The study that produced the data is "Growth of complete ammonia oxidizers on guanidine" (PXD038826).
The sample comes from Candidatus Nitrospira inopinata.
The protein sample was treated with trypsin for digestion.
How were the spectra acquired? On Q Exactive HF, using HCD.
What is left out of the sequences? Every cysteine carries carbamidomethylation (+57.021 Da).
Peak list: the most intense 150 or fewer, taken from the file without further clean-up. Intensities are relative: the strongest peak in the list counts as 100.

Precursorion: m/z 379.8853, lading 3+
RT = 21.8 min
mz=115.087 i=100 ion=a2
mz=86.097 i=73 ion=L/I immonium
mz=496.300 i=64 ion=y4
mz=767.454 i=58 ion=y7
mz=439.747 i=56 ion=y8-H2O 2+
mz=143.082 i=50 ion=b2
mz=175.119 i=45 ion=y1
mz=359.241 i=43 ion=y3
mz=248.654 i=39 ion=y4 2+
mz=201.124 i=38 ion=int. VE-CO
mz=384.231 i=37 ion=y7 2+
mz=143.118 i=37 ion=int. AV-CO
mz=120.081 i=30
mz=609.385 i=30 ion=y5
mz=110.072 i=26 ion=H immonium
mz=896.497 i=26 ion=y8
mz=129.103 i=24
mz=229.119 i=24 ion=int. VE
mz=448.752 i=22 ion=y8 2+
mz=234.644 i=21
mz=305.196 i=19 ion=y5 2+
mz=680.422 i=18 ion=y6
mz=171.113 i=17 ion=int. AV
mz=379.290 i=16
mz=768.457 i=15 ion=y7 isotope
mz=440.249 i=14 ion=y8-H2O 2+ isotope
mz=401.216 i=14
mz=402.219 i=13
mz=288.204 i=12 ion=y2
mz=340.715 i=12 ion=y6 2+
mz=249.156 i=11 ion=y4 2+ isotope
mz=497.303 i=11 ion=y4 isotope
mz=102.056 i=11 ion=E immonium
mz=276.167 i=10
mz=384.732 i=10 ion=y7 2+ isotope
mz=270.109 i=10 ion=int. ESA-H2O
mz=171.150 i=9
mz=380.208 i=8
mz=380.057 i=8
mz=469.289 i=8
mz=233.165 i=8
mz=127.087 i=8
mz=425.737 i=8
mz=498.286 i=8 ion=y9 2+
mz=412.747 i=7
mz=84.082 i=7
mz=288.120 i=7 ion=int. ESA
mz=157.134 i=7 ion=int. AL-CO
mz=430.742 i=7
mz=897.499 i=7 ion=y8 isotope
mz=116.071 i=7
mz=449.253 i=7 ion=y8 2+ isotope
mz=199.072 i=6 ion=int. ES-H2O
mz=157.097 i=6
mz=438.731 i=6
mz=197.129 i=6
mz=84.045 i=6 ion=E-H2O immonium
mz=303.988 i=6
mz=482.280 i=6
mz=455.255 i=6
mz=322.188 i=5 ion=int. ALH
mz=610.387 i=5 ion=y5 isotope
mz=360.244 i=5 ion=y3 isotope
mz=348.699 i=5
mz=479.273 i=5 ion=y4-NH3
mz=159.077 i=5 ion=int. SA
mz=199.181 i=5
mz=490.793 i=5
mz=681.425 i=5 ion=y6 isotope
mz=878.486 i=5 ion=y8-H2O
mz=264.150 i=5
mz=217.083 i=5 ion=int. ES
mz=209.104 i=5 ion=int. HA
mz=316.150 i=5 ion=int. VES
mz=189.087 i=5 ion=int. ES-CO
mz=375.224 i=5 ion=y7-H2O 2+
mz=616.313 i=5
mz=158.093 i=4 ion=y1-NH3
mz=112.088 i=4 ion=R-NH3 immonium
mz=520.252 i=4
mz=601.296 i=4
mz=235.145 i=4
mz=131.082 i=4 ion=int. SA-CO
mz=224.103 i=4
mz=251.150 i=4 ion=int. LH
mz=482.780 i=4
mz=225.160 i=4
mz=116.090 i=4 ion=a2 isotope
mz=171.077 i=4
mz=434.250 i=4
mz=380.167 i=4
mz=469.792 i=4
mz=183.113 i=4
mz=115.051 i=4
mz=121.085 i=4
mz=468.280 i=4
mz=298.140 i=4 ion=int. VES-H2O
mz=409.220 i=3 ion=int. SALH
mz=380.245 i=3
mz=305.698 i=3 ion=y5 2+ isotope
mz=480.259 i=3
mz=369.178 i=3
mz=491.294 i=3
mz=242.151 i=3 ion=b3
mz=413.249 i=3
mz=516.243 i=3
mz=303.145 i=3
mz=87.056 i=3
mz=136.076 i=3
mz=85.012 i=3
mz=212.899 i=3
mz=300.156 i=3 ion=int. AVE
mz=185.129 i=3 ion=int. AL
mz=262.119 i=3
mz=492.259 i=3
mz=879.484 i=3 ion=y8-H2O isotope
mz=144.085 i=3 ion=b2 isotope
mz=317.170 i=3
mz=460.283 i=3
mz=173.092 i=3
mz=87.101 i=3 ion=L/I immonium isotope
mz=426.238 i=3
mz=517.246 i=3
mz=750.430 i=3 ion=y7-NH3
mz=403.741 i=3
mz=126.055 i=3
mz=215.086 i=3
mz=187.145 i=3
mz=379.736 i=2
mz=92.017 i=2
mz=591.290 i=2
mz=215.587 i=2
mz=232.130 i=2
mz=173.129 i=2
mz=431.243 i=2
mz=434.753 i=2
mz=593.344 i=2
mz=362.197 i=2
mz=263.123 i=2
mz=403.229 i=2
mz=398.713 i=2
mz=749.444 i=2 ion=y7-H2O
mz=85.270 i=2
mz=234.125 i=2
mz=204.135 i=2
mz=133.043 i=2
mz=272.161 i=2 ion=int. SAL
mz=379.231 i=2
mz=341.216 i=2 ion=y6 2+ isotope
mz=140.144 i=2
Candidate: AAVESALHAIR (confidence 0.99)
PTMs: none
Error: +3.4 ppm
Explained intensity: 72%
Cleavages seen: 9 of 10
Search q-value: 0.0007
Source protein: Enoyl-CoA hydratase-isomerase (paaF, A0A0S4KRS3)
Location: 202-212
Organism: Candidatus Nitrospira
Observed mass: 1136.634 Da
Stretches of unproven order: none